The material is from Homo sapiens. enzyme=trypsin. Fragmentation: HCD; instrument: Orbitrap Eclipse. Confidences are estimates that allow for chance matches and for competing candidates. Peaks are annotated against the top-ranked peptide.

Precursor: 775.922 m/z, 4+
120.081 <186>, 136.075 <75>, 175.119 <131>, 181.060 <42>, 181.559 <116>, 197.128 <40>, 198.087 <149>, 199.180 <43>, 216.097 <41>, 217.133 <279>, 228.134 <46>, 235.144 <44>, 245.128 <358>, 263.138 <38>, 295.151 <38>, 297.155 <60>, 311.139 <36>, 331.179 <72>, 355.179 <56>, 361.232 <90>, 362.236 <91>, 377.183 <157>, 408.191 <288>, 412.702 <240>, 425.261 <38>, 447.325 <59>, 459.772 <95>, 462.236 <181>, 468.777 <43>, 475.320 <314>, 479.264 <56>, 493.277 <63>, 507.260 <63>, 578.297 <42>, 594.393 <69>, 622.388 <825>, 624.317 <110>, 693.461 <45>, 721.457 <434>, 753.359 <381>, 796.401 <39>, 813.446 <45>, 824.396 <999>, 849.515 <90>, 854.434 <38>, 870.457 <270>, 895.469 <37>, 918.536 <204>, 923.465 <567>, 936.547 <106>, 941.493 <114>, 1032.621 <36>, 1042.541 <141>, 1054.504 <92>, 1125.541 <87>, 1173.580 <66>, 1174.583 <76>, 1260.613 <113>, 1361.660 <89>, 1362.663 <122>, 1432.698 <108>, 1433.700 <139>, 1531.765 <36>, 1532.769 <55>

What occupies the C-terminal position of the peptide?
Arginine, symbol R.

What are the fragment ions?
120.081 is imm(F); 136.075 is imm(Y); 175.119 is y_1; 295.151 is y_2-17; 362.236 is b_1; 408.191 is PFY internal; 425.261 is y_3; 447.325 is a_2; 462.236 is FVQS internal; 475.320 is b_2; 507.260 is PFYV internal; 578.297 is PFYVA internal; 594.393 is a_3; 622.388 is b_3; 693.461 is a_4; 721.457 is b_4; 849.515 is b_5; 870.457 is y_7; 918.536 is b_6-18; 936.547 is b_6; 941.493 is y_8; 1042.541 is y_9; 1173.580 is y_10; 1174.583 is y_10 M+1; 1260.613 is y_11; 1361.660 is y_12; 1362.663 is y_12 M+1; 1432.698 is y_13; 1433.700 is y_13 M+1; 1531.765 is y_14; 1532.769 is y_14 M+1

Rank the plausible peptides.
(+304.21)-GIFVQSLIPFYVATSMTAPSNFLHR - 99%

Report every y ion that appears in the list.
y1, y3, y7, y8, y9, y10, y11, y12, y13 and y14.

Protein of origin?
Inactive hydroxysteroid dehydrogenase-like protein 1 (HSDL1, Q3SXM5), residues 240 to 264.

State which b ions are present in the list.
b1, b2, b3, b4, b5 and b6.